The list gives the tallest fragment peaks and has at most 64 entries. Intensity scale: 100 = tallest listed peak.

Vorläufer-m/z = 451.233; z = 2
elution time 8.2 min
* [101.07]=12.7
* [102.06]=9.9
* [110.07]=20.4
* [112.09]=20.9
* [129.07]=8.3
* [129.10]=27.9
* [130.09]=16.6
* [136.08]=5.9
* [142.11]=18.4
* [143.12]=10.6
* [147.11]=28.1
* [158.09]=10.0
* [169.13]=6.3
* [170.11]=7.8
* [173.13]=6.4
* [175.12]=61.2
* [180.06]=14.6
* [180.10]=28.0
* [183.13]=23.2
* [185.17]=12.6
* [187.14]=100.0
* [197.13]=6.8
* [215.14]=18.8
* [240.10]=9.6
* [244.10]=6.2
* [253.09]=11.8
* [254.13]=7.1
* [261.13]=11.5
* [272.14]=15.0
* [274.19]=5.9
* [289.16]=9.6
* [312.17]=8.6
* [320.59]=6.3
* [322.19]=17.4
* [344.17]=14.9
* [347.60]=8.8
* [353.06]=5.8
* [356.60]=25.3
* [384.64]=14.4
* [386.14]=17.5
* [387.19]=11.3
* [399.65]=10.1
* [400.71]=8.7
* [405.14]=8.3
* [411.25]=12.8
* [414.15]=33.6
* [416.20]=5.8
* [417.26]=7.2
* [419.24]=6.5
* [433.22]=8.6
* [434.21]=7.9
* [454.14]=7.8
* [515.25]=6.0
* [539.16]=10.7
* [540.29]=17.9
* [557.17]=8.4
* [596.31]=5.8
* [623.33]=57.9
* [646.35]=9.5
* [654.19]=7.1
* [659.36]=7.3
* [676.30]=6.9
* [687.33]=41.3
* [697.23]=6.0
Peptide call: TIM[Oxidation]EHVR - 99%
Intensity explained: 46%
Backbone bonds with an ion: 6 of 6
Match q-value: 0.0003
Taxon: Homo sapiens
Measured neutral mass: 900.451 Da
Residues whose order the peaks leave open: none
Peaks accounted for:
175.12	y1
274.19	y2
411.25	y3
540.29	y4
687.33	y5
344.17	y5++
400.71	y6++
215.14	b2
158.09	y1-NH3
623.33	y5-CH4SO
312.17	y5-CH4SO++
197.13	b2-H2O
187.14	a2
419.24	precursor-CH4SO++
414.15	int M[Oxidation]EH
102.06	E immonium
110.07	H immonium
112.09	R-NH3 immonium

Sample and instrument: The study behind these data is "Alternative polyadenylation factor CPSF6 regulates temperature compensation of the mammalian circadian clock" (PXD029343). Organism: Homo sapiens. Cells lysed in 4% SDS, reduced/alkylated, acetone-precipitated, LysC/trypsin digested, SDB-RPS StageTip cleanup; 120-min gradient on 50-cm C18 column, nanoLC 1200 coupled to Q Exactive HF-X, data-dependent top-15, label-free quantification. Peptides were produced with trypsin as the protease. The spectra were recorded with HCD fragmentation.